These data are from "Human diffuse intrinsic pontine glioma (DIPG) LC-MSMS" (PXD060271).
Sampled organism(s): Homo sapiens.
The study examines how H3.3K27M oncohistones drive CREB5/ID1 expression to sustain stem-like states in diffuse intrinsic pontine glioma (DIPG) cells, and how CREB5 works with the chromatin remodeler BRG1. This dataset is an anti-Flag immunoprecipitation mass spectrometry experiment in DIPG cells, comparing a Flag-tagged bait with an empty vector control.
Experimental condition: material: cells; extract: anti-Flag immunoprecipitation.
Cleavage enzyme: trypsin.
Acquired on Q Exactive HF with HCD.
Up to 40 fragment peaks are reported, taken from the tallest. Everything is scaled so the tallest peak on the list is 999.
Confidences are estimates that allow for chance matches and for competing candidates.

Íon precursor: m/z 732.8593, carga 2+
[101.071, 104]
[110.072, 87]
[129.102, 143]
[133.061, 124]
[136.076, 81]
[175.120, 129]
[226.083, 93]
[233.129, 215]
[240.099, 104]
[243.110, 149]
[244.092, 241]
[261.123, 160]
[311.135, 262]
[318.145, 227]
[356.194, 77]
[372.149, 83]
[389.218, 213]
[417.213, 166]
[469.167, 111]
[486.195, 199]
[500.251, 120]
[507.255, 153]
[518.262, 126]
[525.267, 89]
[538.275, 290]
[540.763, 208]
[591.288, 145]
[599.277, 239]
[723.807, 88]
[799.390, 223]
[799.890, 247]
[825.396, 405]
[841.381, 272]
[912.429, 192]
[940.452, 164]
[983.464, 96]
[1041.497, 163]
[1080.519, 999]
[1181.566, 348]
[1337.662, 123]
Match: (pyro)-QQALTVSTDPEHR
Probability: 99%
Mods: cyclisation to pyroglutamate on the N-terminus
Chemical formula: C61H97N19O23
Share of listed intensity explained: 24%
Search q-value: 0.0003
Protein match: Coatomer subunit beta' (COPB2, P35606)
Protein positions: 632-644
Neutral mass: 1463.704 Da
Fragment assignments:
Imm-Q: 101.071
Imm-H: 110.072
y1+: 175.120
b2+: 240.099
b3+: 311.135
b5-H2O+: 507.255
b5+: 525.267
y4+: 538.275
y7+: 841.381
y8+: 940.452
y9+: 1041.497